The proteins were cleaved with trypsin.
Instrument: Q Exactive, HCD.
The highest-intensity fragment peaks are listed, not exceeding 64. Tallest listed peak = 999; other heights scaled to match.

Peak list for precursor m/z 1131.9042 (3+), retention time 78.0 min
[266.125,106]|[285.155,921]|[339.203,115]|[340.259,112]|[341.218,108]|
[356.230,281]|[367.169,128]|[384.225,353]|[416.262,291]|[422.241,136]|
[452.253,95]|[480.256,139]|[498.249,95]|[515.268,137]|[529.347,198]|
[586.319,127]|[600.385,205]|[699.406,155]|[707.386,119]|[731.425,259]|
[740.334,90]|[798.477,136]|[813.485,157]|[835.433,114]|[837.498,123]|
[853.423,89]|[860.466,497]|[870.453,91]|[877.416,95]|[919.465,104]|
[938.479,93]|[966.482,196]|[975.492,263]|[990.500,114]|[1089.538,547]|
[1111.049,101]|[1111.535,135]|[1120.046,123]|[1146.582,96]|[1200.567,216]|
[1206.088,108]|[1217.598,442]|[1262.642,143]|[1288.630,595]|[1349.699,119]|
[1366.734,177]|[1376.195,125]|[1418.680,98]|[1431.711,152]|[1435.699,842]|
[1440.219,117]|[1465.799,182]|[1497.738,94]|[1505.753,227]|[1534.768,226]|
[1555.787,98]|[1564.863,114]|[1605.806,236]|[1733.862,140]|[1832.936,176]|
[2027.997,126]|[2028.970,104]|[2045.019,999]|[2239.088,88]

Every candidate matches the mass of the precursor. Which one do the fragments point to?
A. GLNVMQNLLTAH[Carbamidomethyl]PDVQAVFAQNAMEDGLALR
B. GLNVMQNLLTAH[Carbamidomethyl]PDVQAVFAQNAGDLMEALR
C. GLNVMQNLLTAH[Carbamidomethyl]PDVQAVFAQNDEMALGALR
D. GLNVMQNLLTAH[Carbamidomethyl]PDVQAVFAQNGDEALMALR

Pick C, GLNVMQNLLTAH[Carbamidomethyl]PDVQAVFAQNDEMALGALR. Matched b and y ions stand at 23 for A, 22 for B, 27 for C and 22 for D.

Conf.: 0.90
Labelled peaks: 266.13 int AH[Carbamidomethyl], 285.16 b3, 341.22 int NLL, 356.23 a4, 384.23 b4, 416.26 y4, 480.26 int LTAH[Carbamidomethyl], 515.27 b5, 529.35 y5, 600.39 y6, 731.43 y7, 740.33 b7-NH3, 853.42 b8-NH3, 860.47 y8, 870.45 b8, 975.49 y9, 1089.54 y10, 1111.05 y20-H2O 2+, 1111.54 y20-NH3 2+, 1120.05 y20 2+, 1200.57 y11-NH3, 1206.09 y22 2+, 1217.60 y11, 1262.64 y23 2+, 1288.63 y12, 1349.70 b12, 1376.20 y25 2+, 1418.68 y13-NH3, 1431.71 y26-NH3 2+, 1435.70 y13, 1440.22 y26 2+, 1505.75 y27 2+, 1534.77 y14, 1605.81 y15, 1733.86 y16, 1832.94 y17, 2028.00 y19-NH3, 2045.02 y19, 2239.09 y20